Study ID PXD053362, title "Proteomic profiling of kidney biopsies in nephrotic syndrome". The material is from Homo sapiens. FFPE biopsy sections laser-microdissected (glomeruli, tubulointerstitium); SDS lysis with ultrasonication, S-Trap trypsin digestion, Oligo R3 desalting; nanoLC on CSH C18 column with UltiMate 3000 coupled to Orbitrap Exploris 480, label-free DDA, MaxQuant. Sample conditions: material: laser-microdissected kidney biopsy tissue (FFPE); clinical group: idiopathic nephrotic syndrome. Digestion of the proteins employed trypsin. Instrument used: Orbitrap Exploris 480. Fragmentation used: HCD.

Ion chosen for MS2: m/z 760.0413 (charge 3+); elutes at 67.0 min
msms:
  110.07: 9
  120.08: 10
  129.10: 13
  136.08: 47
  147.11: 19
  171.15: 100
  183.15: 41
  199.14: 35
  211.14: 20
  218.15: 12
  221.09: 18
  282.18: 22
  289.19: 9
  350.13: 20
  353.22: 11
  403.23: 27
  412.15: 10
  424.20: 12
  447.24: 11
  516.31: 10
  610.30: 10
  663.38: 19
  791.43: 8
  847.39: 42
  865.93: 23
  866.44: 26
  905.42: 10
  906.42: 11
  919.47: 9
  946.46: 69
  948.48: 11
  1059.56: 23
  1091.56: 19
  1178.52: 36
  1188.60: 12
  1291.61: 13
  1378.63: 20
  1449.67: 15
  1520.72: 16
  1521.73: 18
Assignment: VVYGEPIAASLGTDGTHYWNK - 99%
Formula: C104H152N26O32 | Calculated mass: 2277.1066 Da | Error: -2.0 ppm | Source protein: Dihydropyrimidinase (DPYS, Q14117) | Residues: 267-287 | Species: Homo sapiens | Observed mass: 2277.102 Da | Residues whose order the peaks leave open: Y3-E5, P6-I7, G12-D14, G15-H17, W19-N20
Peak identities: 147.11 y1, 447.24 y3, 610.30 y4, 905.42 y7, 1178.52 y10, 1291.61 y11, 1378.63 y12, 1449.67 y13, 1520.72 y14, 865.93 y16²⁺, 199.14 b2, 129.10 y1-H2O, 171.15 a2, 183.15 internal PI-CO, 211.14 internal PI, 221.09 internal YG, 350.13 internal YGE, 353.22 internal PIAA, 110.07 immonium H, 136.08 immonium Y, 866.44 y16²⁺+i, 906.42 y7+i, 1521.73 y14+i